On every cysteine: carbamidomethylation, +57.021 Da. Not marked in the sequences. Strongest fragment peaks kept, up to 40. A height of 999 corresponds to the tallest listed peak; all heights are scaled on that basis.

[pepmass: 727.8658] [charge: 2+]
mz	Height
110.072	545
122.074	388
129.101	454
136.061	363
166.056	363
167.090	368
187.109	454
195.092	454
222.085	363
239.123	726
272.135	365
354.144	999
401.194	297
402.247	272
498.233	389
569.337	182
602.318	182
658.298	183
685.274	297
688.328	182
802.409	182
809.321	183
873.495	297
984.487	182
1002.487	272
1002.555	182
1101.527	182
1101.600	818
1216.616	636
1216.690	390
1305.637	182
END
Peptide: THDVEATVAEINR [90%]
Precursor error: +0.6 ppm; Backbone bonds with an ion: 5 of 12; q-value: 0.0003; Source protein: 4-hydroxy-3-methylbut-2-en-1-yl diphosphate synthase (flavodoxin) (ispG, P54482); Position in protein: 38-50
Labelled peaks: 354.144 b3, 1101.600 y10, 1216.616 y11, 110.072 imm. H, 272.135 y2-17, 873.495 y8, 402.247 y3, 602.318 y5

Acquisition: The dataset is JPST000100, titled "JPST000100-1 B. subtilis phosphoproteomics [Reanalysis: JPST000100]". The sample originates from Bacillus subtilis. Recorded for this sample: extract: phosphopeptide enrichment. Peptides were generated by digestion with trypsin. The instrument used was TripleTOF 5600.